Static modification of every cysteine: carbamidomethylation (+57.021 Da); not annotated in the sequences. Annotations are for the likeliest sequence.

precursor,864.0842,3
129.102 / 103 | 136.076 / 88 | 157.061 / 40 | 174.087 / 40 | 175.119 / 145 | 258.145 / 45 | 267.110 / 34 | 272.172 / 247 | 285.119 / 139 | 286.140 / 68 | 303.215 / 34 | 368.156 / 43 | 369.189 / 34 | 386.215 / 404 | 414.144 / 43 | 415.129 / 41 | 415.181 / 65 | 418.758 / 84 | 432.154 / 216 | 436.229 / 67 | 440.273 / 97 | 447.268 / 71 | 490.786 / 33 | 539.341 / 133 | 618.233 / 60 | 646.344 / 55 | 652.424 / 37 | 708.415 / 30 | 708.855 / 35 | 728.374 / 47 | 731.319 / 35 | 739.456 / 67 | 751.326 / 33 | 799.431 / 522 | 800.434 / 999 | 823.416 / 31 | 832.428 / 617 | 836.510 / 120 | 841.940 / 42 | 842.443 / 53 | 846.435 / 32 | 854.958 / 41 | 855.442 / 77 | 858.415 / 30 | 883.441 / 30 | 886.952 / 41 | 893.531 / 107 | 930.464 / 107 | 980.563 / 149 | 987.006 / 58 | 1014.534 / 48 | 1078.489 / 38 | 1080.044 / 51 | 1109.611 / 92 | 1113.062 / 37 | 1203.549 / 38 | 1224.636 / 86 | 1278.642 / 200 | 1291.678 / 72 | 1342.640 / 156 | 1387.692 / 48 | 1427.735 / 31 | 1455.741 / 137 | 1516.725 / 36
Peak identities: {"129.10": "y1-H2O", "136.08": "immonium Y", "303.22": "y2", "414.14": "b3-H2O", "415.13": "b3-NH3", "418.76": "y7^2+", "432.15": "b3", "440.27": "y3", "447.27": "y8^2+", "490.79": "y9^2+", "539.34": "y4", "618.23": "b4", "652.42": "y5", "731.32": "b5", "739.46": "y6", "836.51": "y7", "858.42": "precursor-NH3^3+", "886.95": "y15^2+", "893.53": "y8", "930.46": "y16^2+", "980.56": "y9", "987.01": "y17^2+", "1080.04": "y18^2+", "1109.61": "y10", "1203.55": "b9", "1224.64": "y11", "1387.69": "y12", "1516.73": "y13"}
Possible peptides:
1. (carb)-QQ(deam)MWISKQEYDESGPSIVHRK, probability 60%
2. (carb)-Q(deam)QMWISKQEYDESGPSIVHRK, probability 35%
Measured neutral mass: 2589.231 Da

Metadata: Sample from Homo sapiens. Recorded for this sample: clinical group: histologically normal; time: adult; material: natural killer cells; extract: basic reversed-phase peptide fractionation; method: basic reversed-phase fractionation, LTQ Orbitrap Elite; fraction: 11. Spectra were acquired by HCD fragmentation.